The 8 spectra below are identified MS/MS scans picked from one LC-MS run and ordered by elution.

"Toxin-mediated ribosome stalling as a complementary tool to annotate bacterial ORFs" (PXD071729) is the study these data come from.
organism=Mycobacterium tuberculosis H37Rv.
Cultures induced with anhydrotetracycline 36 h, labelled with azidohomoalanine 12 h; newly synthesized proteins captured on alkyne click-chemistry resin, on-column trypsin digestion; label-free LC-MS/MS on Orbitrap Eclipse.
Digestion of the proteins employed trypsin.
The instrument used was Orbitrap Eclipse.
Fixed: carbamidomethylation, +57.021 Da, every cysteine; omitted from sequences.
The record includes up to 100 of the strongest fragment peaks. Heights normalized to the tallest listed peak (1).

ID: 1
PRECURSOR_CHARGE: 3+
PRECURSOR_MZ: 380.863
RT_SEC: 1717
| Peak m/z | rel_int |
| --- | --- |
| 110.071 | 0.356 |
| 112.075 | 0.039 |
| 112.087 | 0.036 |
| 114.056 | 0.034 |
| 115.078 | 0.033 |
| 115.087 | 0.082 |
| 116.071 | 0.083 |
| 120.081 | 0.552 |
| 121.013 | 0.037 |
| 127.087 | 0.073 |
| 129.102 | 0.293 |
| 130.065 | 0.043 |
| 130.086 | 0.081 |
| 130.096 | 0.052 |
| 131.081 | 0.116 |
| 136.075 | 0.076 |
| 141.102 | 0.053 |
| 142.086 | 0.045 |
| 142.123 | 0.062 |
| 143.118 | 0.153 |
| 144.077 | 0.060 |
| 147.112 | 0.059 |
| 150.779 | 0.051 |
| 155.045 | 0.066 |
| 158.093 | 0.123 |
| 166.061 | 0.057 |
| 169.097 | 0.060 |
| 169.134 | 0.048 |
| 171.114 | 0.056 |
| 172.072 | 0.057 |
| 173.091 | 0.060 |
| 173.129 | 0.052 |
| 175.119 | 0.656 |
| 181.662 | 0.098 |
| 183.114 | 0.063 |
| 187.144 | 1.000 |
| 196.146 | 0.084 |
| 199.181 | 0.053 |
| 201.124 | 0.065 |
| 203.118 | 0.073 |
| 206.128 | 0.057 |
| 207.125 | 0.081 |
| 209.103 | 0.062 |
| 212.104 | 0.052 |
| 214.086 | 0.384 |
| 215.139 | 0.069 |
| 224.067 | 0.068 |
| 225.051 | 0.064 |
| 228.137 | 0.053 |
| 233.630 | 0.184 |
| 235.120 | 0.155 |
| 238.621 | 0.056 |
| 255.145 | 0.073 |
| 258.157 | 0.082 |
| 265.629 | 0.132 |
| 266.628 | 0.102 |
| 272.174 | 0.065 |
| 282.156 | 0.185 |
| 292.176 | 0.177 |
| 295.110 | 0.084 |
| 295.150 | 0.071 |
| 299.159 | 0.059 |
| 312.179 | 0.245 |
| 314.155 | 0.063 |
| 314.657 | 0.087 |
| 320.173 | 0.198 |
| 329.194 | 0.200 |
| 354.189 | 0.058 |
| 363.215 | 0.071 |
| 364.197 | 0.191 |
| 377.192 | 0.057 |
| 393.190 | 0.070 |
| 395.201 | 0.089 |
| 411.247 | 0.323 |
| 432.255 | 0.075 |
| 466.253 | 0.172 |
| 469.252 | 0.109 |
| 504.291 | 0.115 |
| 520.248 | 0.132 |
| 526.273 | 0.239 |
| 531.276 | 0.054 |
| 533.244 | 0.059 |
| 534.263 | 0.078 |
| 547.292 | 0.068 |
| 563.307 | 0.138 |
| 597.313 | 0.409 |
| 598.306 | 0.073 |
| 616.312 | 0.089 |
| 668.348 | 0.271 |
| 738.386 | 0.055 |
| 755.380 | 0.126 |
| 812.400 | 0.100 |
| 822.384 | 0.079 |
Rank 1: TLNGSAADVHR
Est. probability: 99%
Fragment ions:
110.071 → immonium H
112.087 → immonium R-NH3
158.093 → y1-NH3
175.119 → y1
187.144 → a2
206.128 → y3++
215.139 → b2
295.150 → y2-NH3
299.159 → y5++
312.179 → y2
411.247 → y3
526.273 → y4
597.313 → y5
668.348 → y6
755.380 → y7
812.400 → y8

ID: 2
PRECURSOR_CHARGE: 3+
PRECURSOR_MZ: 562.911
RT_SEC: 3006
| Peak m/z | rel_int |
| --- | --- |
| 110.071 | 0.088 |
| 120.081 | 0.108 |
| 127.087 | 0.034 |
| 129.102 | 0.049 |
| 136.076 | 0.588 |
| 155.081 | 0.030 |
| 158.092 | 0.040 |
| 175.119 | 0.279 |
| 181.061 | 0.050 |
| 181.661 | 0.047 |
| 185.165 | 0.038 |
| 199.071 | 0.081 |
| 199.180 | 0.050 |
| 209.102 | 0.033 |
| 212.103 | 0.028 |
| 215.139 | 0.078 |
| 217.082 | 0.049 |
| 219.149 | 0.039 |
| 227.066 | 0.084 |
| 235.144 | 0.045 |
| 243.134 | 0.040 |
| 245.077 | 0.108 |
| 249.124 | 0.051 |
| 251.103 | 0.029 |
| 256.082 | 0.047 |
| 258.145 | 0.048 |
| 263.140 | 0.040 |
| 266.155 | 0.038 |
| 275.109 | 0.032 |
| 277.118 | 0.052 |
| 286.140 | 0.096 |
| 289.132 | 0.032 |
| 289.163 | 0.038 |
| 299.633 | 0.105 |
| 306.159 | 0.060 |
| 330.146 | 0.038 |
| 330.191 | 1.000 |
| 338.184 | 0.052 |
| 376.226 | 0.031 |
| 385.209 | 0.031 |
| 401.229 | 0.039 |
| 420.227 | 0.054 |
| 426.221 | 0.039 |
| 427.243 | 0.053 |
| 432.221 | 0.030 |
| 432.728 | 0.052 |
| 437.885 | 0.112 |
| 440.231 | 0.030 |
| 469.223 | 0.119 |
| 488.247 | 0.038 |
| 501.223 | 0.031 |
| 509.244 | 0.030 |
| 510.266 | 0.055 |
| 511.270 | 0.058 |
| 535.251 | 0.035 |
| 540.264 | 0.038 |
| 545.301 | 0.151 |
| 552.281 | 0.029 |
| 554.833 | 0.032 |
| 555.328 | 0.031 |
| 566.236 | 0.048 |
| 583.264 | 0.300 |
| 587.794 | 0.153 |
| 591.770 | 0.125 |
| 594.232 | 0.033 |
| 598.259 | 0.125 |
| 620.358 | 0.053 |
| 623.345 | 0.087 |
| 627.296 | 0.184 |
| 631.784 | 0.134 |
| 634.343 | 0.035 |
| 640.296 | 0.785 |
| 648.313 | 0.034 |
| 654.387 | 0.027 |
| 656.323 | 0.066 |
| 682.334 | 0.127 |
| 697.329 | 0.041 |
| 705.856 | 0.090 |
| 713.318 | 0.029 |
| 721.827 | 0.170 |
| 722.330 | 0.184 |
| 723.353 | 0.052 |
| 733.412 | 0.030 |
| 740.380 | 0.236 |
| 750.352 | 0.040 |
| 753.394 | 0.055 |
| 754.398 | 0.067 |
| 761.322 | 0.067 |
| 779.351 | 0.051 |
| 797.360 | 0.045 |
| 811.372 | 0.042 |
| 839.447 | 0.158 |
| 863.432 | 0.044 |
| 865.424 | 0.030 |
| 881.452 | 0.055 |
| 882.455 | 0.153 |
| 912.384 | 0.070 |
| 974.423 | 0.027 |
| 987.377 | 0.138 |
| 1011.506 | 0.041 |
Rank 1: EDYPNRDDVNYMR
Est. probability: 99%
Fragment ions:
136.076 → immonium Y
158.092 → y1-NH3
175.119 → y1
217.082 → a2
227.066 → b2-H2O
245.077 → b2
289.132 → y2-NH3
306.159 → y2
469.223 → y3
566.236 → y4-NH3
583.264 → y4
591.770 → y9++
598.259 → int(PNRDD)
631.784 → y10-NH3++
640.296 → y10++
682.334 → y5
697.329 → int(PNRDDV)
713.318 → y11-NH3++
721.827 → y11++
722.330 → y11++ M+1
797.360 → y6
912.384 → y7
987.377 → b8-H2O

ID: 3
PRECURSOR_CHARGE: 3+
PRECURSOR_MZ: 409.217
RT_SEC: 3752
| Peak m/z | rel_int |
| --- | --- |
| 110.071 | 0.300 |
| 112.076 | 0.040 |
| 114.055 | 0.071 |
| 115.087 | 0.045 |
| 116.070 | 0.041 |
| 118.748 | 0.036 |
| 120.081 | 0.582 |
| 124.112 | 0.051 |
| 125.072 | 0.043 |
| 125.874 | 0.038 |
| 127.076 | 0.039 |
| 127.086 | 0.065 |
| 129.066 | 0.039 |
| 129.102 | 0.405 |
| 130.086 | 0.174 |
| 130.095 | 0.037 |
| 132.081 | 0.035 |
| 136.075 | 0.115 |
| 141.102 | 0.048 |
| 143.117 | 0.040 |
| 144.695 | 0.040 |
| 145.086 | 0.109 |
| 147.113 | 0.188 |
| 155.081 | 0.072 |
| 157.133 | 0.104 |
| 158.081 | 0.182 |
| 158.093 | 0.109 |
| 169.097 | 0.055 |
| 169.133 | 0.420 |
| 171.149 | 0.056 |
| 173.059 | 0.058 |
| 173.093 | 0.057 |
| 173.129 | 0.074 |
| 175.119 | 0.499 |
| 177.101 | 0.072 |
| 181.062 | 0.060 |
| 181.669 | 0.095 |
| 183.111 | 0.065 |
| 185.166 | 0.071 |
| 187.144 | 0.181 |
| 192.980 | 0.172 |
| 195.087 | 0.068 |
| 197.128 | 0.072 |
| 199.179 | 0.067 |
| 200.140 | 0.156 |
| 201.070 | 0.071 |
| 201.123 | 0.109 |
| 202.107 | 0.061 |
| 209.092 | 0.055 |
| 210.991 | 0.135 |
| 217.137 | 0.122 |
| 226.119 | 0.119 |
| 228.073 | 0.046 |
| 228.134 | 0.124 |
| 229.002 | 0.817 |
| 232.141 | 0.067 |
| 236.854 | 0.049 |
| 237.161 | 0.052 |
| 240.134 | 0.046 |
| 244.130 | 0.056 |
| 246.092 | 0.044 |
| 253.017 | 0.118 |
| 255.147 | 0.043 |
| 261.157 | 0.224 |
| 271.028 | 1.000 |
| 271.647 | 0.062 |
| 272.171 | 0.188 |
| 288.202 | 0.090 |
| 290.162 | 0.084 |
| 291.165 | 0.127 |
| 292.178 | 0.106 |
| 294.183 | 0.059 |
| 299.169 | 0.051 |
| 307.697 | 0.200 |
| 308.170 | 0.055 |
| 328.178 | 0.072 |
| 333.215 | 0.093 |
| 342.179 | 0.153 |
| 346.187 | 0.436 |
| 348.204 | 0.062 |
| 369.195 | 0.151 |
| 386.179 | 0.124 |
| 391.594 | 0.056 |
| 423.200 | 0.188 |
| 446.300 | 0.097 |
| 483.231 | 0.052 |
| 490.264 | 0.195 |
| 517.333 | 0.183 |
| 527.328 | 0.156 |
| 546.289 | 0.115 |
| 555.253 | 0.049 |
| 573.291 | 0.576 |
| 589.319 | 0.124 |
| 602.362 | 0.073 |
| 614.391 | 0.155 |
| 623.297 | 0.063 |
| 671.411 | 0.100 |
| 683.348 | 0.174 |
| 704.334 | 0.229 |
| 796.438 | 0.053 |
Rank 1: MNLAIHGIDNK
Est. probability: 90%
Fragment ions:
110.071 → immonium H
129.102 → y1-H2O
130.086 → y1-NH3
147.113 → y1
244.130 → y2-NH3
246.092 → b2
261.157 → y2
342.179 → y6++
369.195 → b7++
546.289 → y5
683.348 → y6
796.438 → y7

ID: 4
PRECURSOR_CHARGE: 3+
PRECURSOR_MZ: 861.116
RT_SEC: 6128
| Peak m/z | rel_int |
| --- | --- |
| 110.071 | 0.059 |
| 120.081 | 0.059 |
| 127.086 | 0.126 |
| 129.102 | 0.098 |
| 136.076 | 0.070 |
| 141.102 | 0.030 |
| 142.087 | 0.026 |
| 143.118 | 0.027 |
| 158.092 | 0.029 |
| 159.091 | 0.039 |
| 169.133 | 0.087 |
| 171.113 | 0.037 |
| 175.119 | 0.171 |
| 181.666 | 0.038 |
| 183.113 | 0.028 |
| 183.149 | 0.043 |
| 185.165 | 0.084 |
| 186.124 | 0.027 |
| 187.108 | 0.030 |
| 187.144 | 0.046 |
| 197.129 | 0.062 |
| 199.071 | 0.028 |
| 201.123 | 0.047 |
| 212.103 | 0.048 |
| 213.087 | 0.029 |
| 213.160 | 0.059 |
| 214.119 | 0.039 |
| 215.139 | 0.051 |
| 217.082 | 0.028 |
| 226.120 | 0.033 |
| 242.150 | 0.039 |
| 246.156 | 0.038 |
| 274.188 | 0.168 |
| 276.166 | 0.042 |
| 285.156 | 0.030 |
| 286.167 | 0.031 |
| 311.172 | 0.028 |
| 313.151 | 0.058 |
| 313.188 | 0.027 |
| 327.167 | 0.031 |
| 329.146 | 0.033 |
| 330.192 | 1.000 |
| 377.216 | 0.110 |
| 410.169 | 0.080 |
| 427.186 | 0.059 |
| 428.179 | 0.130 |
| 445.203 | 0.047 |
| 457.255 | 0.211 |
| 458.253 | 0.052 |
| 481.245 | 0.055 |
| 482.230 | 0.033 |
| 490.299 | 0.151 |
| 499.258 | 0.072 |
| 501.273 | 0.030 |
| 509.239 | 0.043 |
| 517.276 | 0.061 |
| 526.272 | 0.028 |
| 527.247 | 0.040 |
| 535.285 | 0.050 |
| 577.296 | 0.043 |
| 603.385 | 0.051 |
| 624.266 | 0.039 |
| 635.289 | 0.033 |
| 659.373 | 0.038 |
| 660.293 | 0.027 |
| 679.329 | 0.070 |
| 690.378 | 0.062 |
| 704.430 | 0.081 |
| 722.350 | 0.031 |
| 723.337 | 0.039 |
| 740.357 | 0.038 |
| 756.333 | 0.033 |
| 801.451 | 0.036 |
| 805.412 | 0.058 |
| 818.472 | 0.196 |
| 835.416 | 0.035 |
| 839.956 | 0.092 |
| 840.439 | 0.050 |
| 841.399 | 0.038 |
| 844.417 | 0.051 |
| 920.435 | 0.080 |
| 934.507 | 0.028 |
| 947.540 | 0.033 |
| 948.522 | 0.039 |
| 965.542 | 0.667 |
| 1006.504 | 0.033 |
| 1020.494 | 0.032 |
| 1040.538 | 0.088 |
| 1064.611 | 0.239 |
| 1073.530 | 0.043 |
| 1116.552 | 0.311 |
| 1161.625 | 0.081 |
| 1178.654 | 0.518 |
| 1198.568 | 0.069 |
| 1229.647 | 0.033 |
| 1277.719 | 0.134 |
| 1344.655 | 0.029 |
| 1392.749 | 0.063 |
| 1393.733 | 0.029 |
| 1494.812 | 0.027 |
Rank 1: LVLAAGPDGTTAAVDIPVDDISTDVR
Est. probability: 90%
Fragment ions:
158.092 → y1-NH3
175.119 → y1
185.165 → a2
213.160 → b2
274.188 → y2
577.296 → y5
690.378 → y6
805.412 → y7
835.416 → y16-NH3++
920.435 → y8
1020.494 → y20-NH3++
1116.552 → y10
1229.647 → y11
1344.655 → y12

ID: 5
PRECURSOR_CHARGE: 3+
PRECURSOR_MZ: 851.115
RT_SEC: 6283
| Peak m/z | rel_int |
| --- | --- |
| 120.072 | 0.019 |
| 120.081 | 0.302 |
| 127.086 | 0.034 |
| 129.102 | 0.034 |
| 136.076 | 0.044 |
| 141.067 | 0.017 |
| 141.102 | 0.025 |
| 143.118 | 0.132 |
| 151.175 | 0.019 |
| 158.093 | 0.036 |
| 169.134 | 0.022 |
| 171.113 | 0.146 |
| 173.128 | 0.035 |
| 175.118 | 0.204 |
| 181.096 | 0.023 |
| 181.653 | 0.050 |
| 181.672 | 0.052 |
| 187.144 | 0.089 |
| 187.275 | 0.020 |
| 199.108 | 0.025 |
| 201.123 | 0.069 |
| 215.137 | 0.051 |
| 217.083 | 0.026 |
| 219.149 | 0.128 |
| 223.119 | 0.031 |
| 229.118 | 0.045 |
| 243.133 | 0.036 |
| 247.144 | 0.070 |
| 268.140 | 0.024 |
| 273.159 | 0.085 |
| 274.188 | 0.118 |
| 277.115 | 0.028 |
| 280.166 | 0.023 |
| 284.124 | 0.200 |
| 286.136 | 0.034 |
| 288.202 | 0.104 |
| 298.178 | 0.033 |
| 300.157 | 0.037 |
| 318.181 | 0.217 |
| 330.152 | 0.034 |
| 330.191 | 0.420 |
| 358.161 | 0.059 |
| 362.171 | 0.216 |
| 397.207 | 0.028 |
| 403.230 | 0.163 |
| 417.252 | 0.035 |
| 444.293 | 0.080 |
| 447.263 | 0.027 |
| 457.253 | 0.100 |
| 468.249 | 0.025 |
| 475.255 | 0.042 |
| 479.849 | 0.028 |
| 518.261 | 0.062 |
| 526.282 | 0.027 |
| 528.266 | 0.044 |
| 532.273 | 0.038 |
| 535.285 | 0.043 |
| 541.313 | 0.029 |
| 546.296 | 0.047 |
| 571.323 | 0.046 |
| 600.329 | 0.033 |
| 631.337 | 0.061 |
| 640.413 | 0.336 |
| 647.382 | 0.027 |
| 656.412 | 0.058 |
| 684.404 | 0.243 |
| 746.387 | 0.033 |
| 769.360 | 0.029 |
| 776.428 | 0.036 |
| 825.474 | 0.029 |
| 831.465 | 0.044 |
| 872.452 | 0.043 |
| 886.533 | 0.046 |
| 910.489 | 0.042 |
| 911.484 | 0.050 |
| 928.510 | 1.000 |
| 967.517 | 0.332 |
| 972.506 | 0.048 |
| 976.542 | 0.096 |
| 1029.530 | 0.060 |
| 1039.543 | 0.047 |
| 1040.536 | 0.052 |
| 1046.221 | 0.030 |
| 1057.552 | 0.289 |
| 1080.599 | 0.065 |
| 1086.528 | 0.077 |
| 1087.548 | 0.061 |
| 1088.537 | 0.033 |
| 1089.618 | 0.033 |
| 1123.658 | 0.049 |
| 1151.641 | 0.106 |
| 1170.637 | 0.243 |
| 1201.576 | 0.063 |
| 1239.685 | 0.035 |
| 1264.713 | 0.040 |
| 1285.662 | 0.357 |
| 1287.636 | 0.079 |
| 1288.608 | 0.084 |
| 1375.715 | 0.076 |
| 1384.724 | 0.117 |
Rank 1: RVEVSLPADLALSNGGGCDPVGVIR
Est. probability: 99%
Fragment ions:
120.081 → b2-NH3++
158.093 → y1-NH3
175.118 → y1
280.166 → int(SLP-H2O)
284.124 → int(PAD)
288.202 → y2
298.178 → int(SLP)
300.157 → int(ADL)
397.207 → int(LPAD)
444.293 → y4
475.255 → b9-H2O++
571.323 → b5
640.413 → y6
656.412 → a6
684.404 → b6
967.517 → b9
972.506 → y9
1029.530 → y10
1080.599 → b10
1086.528 → y11
1151.641 → b11
1264.713 → b12
1287.636 → y13

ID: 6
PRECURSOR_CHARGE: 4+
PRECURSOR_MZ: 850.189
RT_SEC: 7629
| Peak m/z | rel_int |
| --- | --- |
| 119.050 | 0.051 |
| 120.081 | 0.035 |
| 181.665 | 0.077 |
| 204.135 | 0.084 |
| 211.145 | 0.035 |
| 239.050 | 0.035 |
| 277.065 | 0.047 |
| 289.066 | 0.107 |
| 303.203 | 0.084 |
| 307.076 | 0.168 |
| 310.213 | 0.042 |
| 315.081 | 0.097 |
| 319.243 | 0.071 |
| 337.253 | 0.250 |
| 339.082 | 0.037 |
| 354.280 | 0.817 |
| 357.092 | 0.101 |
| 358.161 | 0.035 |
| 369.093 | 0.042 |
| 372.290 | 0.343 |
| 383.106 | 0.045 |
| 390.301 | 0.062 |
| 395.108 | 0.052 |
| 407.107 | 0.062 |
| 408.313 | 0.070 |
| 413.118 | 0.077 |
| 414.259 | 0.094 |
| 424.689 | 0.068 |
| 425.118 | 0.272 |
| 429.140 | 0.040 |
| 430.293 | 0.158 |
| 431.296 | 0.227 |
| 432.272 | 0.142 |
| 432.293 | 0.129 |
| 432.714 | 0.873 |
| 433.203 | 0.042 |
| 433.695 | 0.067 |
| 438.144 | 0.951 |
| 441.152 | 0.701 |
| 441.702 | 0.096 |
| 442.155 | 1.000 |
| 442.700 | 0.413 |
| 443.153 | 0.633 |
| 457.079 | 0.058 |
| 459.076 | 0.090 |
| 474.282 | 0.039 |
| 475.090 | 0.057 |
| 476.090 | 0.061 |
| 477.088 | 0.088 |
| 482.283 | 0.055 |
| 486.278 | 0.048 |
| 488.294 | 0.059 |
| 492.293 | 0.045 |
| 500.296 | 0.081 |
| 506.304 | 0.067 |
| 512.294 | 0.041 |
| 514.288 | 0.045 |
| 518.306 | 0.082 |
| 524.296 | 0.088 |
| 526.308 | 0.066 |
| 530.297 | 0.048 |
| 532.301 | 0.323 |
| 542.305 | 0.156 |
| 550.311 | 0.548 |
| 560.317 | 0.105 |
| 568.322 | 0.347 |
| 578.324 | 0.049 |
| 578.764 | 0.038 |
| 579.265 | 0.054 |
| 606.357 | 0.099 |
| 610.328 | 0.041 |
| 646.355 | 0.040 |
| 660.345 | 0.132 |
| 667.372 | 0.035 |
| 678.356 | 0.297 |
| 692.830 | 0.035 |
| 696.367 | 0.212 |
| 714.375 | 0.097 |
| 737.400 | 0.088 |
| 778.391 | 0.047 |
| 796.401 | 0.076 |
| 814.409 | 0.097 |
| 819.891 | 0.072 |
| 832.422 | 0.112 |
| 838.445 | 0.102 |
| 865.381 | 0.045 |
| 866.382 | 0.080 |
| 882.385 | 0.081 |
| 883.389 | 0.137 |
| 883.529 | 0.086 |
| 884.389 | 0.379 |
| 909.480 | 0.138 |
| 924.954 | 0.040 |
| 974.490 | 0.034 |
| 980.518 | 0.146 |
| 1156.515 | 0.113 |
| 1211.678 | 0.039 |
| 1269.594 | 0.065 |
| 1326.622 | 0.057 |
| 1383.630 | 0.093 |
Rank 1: AAVQRPSSDDELGGPASPLVLDEIAATMGFVVGK
Est. probability: 90%
Fragment ions:
120.081 → immonium F
204.135 → y2
303.203 → y3
526.308 → b5
578.764 → b11++
579.265 → b11++ M+1
606.357 → y6
660.345 → y13-H2O++
737.400 → y7
819.891 → b17++
832.422 → y33++++
838.445 → y8
909.480 → y9
924.954 → b19++
974.490 → b20++
980.518 → y10
1156.515 → b11
1269.594 → b12
1326.622 → b13
1383.630 → b14

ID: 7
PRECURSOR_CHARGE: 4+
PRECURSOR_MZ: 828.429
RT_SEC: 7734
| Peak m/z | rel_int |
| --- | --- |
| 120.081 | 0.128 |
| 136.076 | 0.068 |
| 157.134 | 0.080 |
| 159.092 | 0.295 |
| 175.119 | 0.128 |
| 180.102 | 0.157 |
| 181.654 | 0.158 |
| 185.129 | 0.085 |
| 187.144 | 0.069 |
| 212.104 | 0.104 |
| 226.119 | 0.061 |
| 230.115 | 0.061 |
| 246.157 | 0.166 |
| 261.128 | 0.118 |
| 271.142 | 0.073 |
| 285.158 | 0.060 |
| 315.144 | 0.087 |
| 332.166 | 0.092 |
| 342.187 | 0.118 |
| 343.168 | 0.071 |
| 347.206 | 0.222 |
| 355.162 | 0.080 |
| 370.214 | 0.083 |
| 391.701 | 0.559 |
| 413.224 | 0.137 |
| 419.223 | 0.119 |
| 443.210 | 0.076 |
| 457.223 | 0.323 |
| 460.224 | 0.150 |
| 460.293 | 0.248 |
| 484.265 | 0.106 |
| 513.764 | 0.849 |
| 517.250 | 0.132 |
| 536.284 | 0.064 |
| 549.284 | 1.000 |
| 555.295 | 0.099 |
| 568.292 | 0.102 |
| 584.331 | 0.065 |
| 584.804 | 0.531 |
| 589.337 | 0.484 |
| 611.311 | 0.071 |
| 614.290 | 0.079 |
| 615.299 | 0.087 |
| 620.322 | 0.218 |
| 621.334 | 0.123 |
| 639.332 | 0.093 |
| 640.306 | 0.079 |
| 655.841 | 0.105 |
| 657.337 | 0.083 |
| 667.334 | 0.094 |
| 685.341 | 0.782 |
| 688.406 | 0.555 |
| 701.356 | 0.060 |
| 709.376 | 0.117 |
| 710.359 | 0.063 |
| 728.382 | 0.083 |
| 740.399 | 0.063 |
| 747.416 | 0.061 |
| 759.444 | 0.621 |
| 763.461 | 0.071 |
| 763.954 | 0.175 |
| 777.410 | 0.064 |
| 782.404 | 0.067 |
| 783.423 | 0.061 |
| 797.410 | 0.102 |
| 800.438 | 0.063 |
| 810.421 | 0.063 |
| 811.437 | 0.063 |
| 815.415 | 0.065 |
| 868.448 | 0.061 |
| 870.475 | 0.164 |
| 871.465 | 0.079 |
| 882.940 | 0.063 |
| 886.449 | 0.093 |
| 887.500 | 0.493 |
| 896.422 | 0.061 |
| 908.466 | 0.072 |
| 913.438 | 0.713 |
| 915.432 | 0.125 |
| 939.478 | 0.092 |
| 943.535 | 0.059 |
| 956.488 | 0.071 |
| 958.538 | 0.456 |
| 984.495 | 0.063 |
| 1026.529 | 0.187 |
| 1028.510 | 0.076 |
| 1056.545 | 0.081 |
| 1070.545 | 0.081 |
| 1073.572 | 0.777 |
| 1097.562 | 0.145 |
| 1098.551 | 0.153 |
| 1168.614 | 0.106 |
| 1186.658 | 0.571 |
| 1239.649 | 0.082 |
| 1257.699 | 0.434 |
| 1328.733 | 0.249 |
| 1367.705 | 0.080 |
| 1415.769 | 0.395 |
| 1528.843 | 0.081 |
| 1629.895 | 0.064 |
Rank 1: LM[Oxidation]AGAGPAPMLAAAAGWQTLSAALDAQAVELTAR
Est. probability: 99%
Fragment ions:
157.134 → int(LA-CO)
159.092 → immonium W
175.119 → y1
185.129 → int(LA)
212.104 → int(QT-H2O)
226.119 → int(AGP)
230.115 → int(QT)
246.157 → y2
261.128 → b2
271.142 → int(AQA)
285.158 → int(AAAA)
332.166 → b3
342.187 → int(PML)
347.206 → y3
370.214 → int(AQAV)
413.224 → int(APML)
443.210 → int(AGWQ)
460.224 → b5
460.293 → y4
484.265 → int(PMLAA)
517.250 → b6
589.337 → y5
614.290 → b7
667.334 → b8-H2O
685.341 → b8
688.406 → y6
759.444 → y7
782.404 → b9
870.475 → y8-NH3
887.500 → y8
913.438 → b10
958.538 → y9
1026.529 → b11
1056.545 → y10-NH3
1073.572 → y10
1097.562 → b12
1168.614 → b13
1186.658 → y11
1239.649 → b14
1257.699 → y12
1328.733 → y13
1367.705 → b16
1415.769 → y14
1528.843 → y15
1629.895 → y16

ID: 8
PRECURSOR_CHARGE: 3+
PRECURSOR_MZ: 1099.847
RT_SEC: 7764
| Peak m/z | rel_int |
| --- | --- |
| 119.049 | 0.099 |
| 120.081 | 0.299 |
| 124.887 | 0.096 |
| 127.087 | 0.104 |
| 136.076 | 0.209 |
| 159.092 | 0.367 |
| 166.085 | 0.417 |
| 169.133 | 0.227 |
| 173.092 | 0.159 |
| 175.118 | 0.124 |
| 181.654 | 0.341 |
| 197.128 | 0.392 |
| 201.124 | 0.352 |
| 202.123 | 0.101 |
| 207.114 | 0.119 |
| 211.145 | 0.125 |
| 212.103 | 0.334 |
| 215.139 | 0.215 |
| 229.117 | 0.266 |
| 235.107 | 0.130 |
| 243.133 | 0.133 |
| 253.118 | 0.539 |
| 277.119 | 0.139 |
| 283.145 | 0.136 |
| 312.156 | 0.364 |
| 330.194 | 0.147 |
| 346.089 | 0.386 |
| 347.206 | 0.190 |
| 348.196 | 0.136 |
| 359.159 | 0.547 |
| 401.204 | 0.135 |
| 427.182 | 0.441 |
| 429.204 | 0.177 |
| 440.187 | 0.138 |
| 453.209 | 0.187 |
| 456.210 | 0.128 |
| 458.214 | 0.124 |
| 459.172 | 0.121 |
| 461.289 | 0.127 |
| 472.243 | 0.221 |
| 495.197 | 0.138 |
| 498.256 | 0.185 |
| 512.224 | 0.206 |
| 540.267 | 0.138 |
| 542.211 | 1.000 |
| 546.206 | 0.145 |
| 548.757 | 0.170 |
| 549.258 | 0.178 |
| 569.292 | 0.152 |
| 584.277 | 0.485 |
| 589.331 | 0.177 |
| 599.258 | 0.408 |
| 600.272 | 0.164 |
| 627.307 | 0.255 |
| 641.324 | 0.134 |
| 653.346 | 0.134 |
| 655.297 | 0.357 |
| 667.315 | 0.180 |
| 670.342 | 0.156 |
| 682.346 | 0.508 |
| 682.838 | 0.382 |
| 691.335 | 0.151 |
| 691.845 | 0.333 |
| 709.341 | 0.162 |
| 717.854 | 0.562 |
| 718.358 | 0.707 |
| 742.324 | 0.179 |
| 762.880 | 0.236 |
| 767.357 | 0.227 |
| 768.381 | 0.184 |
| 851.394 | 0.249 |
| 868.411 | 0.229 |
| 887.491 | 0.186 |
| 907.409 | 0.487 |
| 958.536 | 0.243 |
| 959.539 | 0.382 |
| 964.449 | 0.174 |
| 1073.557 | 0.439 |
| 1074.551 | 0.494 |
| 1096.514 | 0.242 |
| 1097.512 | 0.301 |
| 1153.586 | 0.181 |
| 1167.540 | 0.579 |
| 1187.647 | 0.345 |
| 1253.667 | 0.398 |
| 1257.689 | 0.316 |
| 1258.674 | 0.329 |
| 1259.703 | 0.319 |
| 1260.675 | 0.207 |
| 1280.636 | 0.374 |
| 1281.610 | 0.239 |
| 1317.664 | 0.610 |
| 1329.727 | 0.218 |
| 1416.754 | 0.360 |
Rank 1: NPNWSPATLDAITAADIEAYFEPVDDDLSF
Est. probability: 90%
Fragment ions:
120.081 → immonium F
136.076 → immonium Y
159.092 → immonium W
166.085 → y1
212.103 → b2
235.107 → y2-H2O
253.118 → y2
312.156 → int(PVD)
346.089 → int(DDD)
348.196 → y3-H2O
359.159 → int(TAAD)
401.204 → int(ATLD)
427.182 → int(PVDD)
459.172 → int(DDDL)
495.197 → b4-NH3
498.256 → int(PATLD)
512.224 → b4
542.211 → int(PVDDD)
569.292 → int(PATLDA)
599.258 → b5
655.297 → int(PVDDDL)
767.357 → b7
868.411 → b8
907.409 → y8
964.449 → b9-NH3
1096.514 → b10
1097.512 → b10 M+1
1167.540 → b11
1280.636 → b12
Probable second peptide in the scan: LMAGAGPAPMLAAAAGWQTLSAALDAQAVELTAR (3+), giving y1 175.118, y3 347.206, y5 589.331, y8 887.491, y9 958.536, y10 1073.557, y12 1257.689